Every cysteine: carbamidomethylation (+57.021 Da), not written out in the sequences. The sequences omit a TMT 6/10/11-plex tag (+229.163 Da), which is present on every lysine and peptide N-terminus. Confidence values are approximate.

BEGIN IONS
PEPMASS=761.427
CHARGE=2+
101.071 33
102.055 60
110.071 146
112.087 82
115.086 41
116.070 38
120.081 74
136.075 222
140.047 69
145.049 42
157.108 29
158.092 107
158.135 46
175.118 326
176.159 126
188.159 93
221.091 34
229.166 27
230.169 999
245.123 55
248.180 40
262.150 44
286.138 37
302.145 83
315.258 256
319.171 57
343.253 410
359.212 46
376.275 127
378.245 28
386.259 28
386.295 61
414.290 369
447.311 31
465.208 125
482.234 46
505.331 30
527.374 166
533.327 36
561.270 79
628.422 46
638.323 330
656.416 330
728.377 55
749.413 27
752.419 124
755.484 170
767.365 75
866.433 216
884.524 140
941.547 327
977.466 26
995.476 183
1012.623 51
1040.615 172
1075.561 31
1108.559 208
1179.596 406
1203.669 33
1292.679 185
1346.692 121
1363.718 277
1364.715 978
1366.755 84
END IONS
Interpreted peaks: 175.118 (y1), 262.150 (y2), 319.171 (y3), 482.234 (y4), 638.323 (y6), 767.365 (y7), 866.433 (y8), 995.476 (y9), 1108.559 (y10), 1179.596 (y11), 343.253 (b1), 414.290 (b2), 527.374 (b3), 656.416 (b4), 755.484 (b5), 884.524 (b6), 941.547 (b7), 1040.615 (b8), 1203.669 (b9), 157.108 (y1-H2O), 158.092 (y1-NH3), 245.123 (y2-NH3), 302.145 (y3-NH3), 465.208 (y4-NH3), 977.466 (y9-H2O), 315.258 (a1), 386.295 (a2), 628.422 (a4), 1012.623 (a8), 752.419 (precursor-H2O++), 221.091 (int. YG), 286.138 (int. VEG), 102.055 (imm(E)), 112.087 (imm(R-NH3)), 136.075 (imm(Y)), 230.169 (cleaved tag)
Putative peptide: LALEVEGVYGSR [99%]
PTMs: only the fixed ones
Elemental formula: C65[13C]4H113N16[15N]O21
Backbone bonds with an ion: 11 of 11
Source protein: Galactokinase (NEMVEDRAFT_v1g124869, A7SNG6)
Position in protein: 311-322
Taxon: Nematostella vectensis
Observed mass: 1520.839 Da
Residues whose order the peaks leave open: none

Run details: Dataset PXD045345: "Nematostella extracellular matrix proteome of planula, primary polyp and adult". The biological material was derived from Nematostella vectensis. Recorded for this sample: material: decellularized mesoglea (extracellular matrix). Digest: trypsin. Run on Q Exactive.